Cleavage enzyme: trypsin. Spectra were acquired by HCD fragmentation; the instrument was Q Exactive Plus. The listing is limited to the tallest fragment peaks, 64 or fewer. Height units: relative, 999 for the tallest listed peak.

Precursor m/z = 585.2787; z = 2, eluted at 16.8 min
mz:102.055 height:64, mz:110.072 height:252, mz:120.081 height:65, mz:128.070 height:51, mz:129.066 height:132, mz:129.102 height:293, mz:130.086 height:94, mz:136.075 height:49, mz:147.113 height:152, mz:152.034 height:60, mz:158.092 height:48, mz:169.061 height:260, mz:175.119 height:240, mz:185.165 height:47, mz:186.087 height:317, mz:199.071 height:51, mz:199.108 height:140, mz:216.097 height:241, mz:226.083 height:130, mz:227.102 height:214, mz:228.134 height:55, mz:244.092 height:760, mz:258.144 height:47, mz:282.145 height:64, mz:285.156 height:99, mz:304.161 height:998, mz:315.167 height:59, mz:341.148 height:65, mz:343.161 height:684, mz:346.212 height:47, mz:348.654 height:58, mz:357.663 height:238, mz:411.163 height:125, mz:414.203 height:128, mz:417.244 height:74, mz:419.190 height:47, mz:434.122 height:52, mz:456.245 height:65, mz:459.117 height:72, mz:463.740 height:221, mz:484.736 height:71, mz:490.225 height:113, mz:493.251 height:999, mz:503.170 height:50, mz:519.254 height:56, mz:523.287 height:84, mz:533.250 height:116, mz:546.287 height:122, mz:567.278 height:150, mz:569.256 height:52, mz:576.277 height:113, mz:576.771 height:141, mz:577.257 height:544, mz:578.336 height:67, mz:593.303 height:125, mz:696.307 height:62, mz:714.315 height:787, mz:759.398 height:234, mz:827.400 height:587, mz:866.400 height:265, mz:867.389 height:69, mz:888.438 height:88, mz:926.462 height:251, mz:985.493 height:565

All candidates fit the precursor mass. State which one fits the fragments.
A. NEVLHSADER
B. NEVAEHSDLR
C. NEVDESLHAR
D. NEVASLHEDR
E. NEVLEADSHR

It's A: NEVLHSADER.

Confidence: high, 99%
Ion assignments:
- imm E, 102.055
- imm H, 110.072
- y1-NH3, 158.092
- y1, 175.119
- a2, 216.097
- b2-H2O, 226.083
- b2, 244.092
- y2, 304.161
- a3, 315.167
- b3, 343.161
- y6-H2O++, 348.654
- y6++, 357.663
- internal HSAD, 411.163
- y7++, 414.203
- y3, 419.190
- b4, 456.245
- y8++, 463.740
- y4, 490.225
- y9-H2O++, 519.254
- p-H2O++, 576.277
- p-NH3++, 576.771
- y5, 577.257
- b5, 593.303
- y6-H2O, 696.307
- y6, 714.315
- y7, 827.400
- b8, 866.400
- y8, 926.462
Likely also present: GQPENVEAAQK [z=2] - y1 147.113, b2 186.087, y4 417.244, y5 546.287, y7 759.398, y8 888.438, y9 985.493